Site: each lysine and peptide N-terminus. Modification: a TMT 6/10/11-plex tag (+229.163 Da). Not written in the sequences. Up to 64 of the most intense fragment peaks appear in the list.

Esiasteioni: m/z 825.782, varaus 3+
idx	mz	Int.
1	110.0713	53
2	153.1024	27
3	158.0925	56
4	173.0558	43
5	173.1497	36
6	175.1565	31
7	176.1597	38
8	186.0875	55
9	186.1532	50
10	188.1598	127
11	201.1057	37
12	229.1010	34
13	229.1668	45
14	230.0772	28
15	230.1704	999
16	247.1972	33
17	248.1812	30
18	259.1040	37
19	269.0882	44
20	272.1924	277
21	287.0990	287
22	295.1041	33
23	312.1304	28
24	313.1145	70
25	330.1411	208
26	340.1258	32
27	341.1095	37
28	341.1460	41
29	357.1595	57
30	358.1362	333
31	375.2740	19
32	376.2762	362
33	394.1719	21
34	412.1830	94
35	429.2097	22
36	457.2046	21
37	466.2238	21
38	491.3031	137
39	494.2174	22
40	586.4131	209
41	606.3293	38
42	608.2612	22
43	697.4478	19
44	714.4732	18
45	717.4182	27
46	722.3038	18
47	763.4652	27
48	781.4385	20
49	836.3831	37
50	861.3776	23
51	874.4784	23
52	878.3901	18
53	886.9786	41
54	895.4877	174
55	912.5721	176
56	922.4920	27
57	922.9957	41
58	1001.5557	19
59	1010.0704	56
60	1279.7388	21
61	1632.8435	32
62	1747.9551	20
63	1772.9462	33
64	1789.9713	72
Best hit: GDNAVPMQHNNRPTQPLK
Est. probability: 0.90
Modified residues: only the fixed ones; Theoretical neutral mass: 2474.3218 Da; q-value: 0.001; Protein match: Carbonic anhydrase 1 (CA1, P00915); Residues: 236-253; Taxon: Homo sapiens; Termini: one end was not made by the enzyme
What each peak is:
Imm-H 110.07
intact tag 230.17
int. PMQ 357.16
y1 376.28
int. PMQH 494.22
y3 586.41
int. PMQHN 608.26
y4-NH3 697.45
y4 714.47
y10++ 717.42
int. PMQHNN 722.30
y11++ 781.44
y13-NH3++ 886.98
y13++ 895.49
y6 912.57
y9-NH3 1279.74
y13-NH3 1772.95
y13 1789.97

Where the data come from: Species of origin: Homo sapiens. The sample: strain: HUDEP2; material: cells; mixed conditions: wild type and HBB knockout. Protein cleavage by trypsin. Fragmentation was carried out by HCD, with LTQ Orbitrap as the instrument.